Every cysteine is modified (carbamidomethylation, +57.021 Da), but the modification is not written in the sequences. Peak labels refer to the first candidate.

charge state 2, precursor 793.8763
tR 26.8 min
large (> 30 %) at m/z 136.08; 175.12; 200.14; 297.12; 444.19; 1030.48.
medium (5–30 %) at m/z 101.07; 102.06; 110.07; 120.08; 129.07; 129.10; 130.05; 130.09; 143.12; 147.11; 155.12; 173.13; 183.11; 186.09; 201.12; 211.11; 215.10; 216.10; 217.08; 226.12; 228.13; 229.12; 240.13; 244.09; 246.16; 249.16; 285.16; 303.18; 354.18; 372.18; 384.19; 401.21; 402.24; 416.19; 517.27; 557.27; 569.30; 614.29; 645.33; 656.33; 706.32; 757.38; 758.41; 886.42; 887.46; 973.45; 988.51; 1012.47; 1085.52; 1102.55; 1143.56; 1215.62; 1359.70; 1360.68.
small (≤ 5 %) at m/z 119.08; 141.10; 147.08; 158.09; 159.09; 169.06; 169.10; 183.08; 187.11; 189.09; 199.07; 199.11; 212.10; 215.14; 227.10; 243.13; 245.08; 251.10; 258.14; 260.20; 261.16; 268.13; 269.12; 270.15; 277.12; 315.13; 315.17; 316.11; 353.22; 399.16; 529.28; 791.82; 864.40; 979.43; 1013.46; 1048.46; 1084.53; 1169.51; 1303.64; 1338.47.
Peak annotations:
- 101.07: Imm-Q
- 102.06: Imm-E
- 120.08: Imm-F
- 141.10: int PA-CO
- 158.09: y1-NH3
- 169.06: b2
- 169.10: int PA
- 175.12: y1
- 186.09: int GQ
- 189.09: int TS
- 199.07: int SE-H2O
- 199.11: int PE-CO
- 217.08: int SE
- 227.10: int PE
- 240.13: int LGS-H2O
- 258.14: int LGS
- 269.12: a3
- 297.12: b3
- 384.19: y3-NH3
- 401.21: y3
- 416.19: a4
- 444.19: b4
- 529.28: a5
- 557.27: b5
- 569.30: y5
- 614.29: b6
- 656.33: y6
- 757.38: y7
- 886.42: y8
- 973.45: y9
- 1012.47: y10-H2O
- 1013.46: y10-NH3
- 1030.48: y10
- 1143.56: y11
- 1169.51: b12-NH3
Likeliest peptide: [-17.0265]-QGQFLGSETSPAPER, probability 99%
Molecular formula: C68H103N19O25
Calculated mass: 1585.7372 Da
Precursor mass error: +0.5 ppm
Explained intensity: 50%
Bond coverage: 11 of 14
Taxon: Homo sapiens
Observed mass: 1585.738 Da

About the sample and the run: Source species: Homo sapiens. Sample conditions: run type: fraction series; material: post-mortem brain tissue; clinical group: dementia; fraction: ERLIC fraction 13. Protein cleavage by trypsin. Precursor fragmentation: HCD.